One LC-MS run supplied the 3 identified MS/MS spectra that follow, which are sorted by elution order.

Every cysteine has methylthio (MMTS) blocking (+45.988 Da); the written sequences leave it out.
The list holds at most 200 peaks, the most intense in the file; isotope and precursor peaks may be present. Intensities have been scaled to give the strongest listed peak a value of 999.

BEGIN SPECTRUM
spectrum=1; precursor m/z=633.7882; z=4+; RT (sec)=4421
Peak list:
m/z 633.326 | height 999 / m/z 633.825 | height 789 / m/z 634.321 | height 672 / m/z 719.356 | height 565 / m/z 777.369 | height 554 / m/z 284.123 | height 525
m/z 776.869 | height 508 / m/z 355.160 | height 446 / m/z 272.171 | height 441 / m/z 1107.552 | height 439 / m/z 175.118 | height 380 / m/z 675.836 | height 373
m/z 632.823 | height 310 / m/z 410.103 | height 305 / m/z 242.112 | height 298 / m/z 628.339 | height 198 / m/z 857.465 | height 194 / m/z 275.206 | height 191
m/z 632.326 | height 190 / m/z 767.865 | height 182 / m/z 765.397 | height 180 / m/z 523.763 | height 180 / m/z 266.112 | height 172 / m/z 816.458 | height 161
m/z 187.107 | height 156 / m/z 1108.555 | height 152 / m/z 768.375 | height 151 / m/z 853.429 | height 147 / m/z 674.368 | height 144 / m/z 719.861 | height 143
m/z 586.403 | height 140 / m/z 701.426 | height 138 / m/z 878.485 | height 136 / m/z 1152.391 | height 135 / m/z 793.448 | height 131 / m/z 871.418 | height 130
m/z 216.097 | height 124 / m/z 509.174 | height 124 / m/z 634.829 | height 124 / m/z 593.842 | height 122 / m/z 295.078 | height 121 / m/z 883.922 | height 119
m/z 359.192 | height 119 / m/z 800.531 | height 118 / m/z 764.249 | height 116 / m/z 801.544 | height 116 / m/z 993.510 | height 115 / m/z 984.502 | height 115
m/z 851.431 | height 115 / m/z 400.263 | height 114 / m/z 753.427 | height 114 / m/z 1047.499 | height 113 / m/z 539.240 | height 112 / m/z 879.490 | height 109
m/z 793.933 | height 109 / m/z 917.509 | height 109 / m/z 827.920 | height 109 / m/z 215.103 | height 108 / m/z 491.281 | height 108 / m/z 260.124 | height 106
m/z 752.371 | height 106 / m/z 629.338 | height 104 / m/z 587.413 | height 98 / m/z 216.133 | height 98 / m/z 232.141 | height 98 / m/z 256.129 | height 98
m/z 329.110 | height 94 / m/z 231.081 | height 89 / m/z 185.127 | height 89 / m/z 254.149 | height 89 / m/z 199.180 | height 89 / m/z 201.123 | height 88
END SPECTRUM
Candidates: {"[Acetyl]-ASTAVM[Oxidation]M[Oxidation]DVDSSGVNDLHHSEKK": "99%"}
Chemical formula: C102H166N30O41S2 | Monoisotopic mass: 2531.1268 Da | Order not fixed by the main ion series: A1-M7, D8-V9, S12-V14, S20-E21
Ion assignments:
242.11	internal-STA-H2O
260.12	internal-STA
275.21	y2
284.12	b3-H2O
355.16	b4-H2O
359.19	internal-STAV
410.10	internal-M[Oxidation]M[Oxidation]D
491.28	y4
509.17	internal-VM[Oxidation]M[Oxidation]D
628.34	y5
629.34	y5 iso1
675.84	y12^2
719.36	y13^2
719.86	y13^2 iso1
765.40	y6
767.87	y14-H2O^2
776.87	y14^2
777.37	y14^2 iso1
878.49	y7
879.49	y7 iso1
883.92	y16^2
993.51	y8
1107.55	y9
1108.56	y9 iso1

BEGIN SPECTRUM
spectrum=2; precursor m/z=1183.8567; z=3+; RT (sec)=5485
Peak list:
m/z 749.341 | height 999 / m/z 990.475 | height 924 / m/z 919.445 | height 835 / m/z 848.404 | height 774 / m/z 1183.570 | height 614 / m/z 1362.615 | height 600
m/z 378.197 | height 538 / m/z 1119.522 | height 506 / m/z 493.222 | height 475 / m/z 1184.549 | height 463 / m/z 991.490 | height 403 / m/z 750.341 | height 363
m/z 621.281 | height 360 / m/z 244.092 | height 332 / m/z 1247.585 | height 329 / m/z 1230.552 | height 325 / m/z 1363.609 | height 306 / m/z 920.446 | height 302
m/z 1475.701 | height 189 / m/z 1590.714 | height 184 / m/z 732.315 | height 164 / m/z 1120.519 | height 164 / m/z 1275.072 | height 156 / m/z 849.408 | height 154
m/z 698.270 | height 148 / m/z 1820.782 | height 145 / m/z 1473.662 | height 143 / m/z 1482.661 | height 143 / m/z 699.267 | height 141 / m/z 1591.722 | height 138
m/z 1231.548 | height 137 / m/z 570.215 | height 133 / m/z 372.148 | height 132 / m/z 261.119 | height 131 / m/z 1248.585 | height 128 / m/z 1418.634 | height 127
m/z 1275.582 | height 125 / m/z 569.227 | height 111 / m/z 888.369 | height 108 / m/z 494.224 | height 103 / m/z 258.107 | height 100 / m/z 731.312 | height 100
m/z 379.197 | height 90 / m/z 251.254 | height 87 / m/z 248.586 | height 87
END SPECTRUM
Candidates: {"GGEQNTEGLDGVEEKADTEDIDQEAAVQQDSGSK": "90%"}
Chemical formula: C141H225N41O66 | Monoisotopic mass: 3548.5510 Da | Order not fixed by the main ion series: G1-E3, N5-D10, G11-D17, T18-E19, S31-K34
Ion assignments:
244.09	b3
258.11	internal-EQ
372.15	b4
378.20	y4
379.20	y4 iso1
493.22	y5
494.22	y5 iso1
569.23	b6-H2O
570.22	b6-NH3
621.28	y6
698.27	b7-H2O
732.32	y7-NH3
749.34	y7
750.34	y7 iso1
848.40	y8
849.41	y8 iso1
919.45	y9
920.45	y9 iso1
990.48	y10
1119.52	y11
1120.52	y11 iso1
1230.55	y12-NH3
1231.55	y12-NH3 iso1
1247.59	y12
1248.59	y12 iso1
1275.07	y24^2
1275.58	y24^2 iso1
1362.62	y13
1363.61	y13 iso1
1473.66	y28-NH3^2
1475.70	y14
1590.71	y15
1591.72	y15 iso1
1820.78	y17

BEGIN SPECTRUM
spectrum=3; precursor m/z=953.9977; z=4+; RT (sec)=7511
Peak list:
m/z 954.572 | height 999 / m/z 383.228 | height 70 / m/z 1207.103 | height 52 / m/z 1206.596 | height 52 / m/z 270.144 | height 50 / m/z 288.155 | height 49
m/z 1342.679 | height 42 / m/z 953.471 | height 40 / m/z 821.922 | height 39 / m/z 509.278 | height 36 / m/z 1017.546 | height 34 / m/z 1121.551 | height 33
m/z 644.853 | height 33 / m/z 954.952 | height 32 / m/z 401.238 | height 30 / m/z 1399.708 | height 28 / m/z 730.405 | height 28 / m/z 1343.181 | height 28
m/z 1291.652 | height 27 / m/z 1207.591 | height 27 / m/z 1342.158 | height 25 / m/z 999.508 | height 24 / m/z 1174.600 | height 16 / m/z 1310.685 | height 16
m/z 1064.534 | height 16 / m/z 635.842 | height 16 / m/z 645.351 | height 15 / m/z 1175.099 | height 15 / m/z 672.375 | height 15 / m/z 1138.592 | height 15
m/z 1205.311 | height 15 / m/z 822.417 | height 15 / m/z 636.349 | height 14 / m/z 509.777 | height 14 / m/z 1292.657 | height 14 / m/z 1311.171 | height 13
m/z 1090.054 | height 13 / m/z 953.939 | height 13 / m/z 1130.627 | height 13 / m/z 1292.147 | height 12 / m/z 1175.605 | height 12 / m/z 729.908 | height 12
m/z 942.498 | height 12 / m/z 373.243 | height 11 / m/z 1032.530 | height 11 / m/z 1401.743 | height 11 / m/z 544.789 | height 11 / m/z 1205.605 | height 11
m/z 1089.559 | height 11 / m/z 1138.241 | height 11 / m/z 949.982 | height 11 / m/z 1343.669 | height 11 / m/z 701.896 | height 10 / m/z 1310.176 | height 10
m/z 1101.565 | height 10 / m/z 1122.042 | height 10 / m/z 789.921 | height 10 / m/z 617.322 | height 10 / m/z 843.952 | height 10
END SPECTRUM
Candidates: {"SLSLIAAHSHITGLGLDENLQPRPTSEGM[Oxidation]VGQLQAR": "90%"}
Chemical formula: C162H270N50O54S | Monoisotopic mass: 3811.9639 Da | Order not fixed by the main ion series: S1-S3, I5-H10, L20-Q21, P22-V30, G31-R36
Ion assignments:
270.14	b3-H2O
288.16	b3
373.24	a4
383.23	b4-H2O
401.24	b4
509.28	b10^2
509.78	b10^2 iso1
635.84	b13-H2O^2
636.35	b13-H2O^2 iso1
644.85	b13^2
645.35	b13^2 iso1
672.38	y6
729.91	b15^2
789.92	y15-CH4SO^2
821.92	y15^2
822.42	y15^2 iso1
843.95	b17^2
942.50	y17^2
999.51	y18^2
1017.55	b10
1121.55	y20^2
1130.63	b11
1138.24	y32^3
1174.60	y22-CH4SO^2
1175.10	y22-CH4SO^2 iso1
1175.61	y22-CH4SO^2 iso2
1206.60	y22^2
1207.10	y22^2 iso1
1291.65	y24^2
1292.15	y24^2 iso1
1292.66	y24^2 iso2
1310.18	y25-CH4SO^2
1310.69	y25-CH4SO^2 iso1
1342.16	y25^2

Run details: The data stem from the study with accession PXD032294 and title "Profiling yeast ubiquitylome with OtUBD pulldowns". Taxonomy: Saccharomyces cerevisiae. Sample details: material: whole cell lysate, affinity pulldown eluate; medium: YPD; time: mid-exponential phase. Digestion enzyme: trypsin. The measurements were made on Q Exactive.